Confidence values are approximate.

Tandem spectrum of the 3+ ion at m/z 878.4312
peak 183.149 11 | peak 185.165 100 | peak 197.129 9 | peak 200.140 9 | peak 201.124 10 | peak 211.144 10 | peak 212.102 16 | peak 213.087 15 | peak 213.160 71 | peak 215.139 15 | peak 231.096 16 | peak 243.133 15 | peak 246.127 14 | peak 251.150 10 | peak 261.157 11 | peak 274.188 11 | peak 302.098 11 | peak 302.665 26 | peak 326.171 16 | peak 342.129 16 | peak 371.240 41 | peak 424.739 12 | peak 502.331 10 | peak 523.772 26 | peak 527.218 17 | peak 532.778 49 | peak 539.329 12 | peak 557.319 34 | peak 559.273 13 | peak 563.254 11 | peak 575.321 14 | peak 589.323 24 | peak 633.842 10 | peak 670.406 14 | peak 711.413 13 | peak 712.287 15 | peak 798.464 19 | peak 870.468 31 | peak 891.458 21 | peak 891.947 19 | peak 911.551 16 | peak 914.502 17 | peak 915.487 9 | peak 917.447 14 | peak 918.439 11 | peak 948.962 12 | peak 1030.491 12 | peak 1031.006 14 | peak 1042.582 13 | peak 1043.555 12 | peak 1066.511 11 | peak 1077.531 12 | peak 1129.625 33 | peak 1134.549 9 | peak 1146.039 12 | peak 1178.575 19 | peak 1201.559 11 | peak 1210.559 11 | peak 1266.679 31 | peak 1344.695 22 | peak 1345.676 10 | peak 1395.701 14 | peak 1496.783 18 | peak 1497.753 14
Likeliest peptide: IKSNFDVFDFELTDAEMEKLNK (prob. 90%)
Calculated monoisotopic mass: 2632.2731 Da; Mass error: -0.5 ppm; Cleavages seen: 6 of 21; Protein match: Aldo keto reductase family 1 member B4 (EmuJ_000156400, A0A087VZW9); Position in protein: 297-318; Measured neutral mass: 2632.272 Da; Order not shown by the fragments: I1-D9, F10-L12, D14-A15, E16-E18, K19-L20, N21-K22
Peaks accounted for:
peak 183.149 11 <n/a> | peak 185.165 100 <n/a> | peak 197.129 9 <n/a> | peak 200.140 9 <n/a> | peak 201.124 10 <n/a> | peak 211.144 10 <n/a> | peak 212.102 16 <n/a> | peak 213.087 15 <n/a> | peak 213.160 71 <n/a> | peak 215.139 15 <n/a> | peak 231.096 16 <n/a> | peak 243.133 15 <n/a> | peak 246.127 14 <n/a> | peak 251.150 10 <n/a> | peak 261.157 11 <y(2)> | peak 274.188 11 <n/a> | peak 302.098 11 <n/a> | peak 302.665 26 <n/a> | peak 326.171 16 <n/a> | peak 342.129 16 <n/a> | peak 371.240 41 <n/a> | peak 424.739 12 <n/a> | peak 502.331 10 <y(4)> | peak 523.772 26 <n/a> | peak 527.218 17 <n/a> | peak 532.778 49 <n/a> | peak 539.329 12 <n/a> | peak 557.319 34 <n/a> | peak 559.273 13 <n/a> | peak 563.254 11 <n/a> | peak 575.321 14 <n/a> | peak 589.323 24 <n/a> | peak 633.842 10 <n/a> | peak 670.406 14 <n/a> | peak 711.413 13 <n/a> | peak 712.287 15 <n/a> | peak 798.464 19 <n/a> | peak 870.468 31 <n/a> | peak 891.458 21 <y(7)> | peak 891.947 19 <n/a> | peak 911.551 16 <n/a> | peak 914.502 17 <n/a> | peak 915.487 9 <n/a> | peak 917.447 14 <n/a> | peak 918.439 11 <n/a> | peak 948.962 12 <n/a> | peak 1030.491 12 <n/a> | peak 1031.006 14 <n/a> | peak 1042.582 13 <n/a> | peak 1043.555 12 <n/a> | peak 1066.511 11 <b(9)> | peak 1077.531 12 <y(9)> | peak 1129.625 33 <n/a> | peak 1134.549 9 <n/a> | peak 1146.039 12 <n/a> | peak 1178.575 19 <y(10)> | peak 1201.559 11 <n/a> | peak 1210.559 11 <n/a> | peak 1266.679 31 <n/a> | peak 1344.695 22 <n/a> | peak 1345.676 10 <n/a> | peak 1395.701 14 <n/a> | peak 1496.783 18 <n/a> | peak 1497.753 14 <n/a>

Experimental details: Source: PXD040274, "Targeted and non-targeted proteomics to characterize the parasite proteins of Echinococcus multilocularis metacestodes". Sample source (organism): Echinococcus multilocularis. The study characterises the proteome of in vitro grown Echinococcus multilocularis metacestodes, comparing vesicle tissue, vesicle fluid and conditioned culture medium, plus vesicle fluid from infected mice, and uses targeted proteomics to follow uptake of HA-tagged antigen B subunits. The sample: material: metacestode vesicle tissue; method: nanoLC C18, Q Exactive, data-dependent label-free. The digestion used trypsin. Dissociation method: HCD.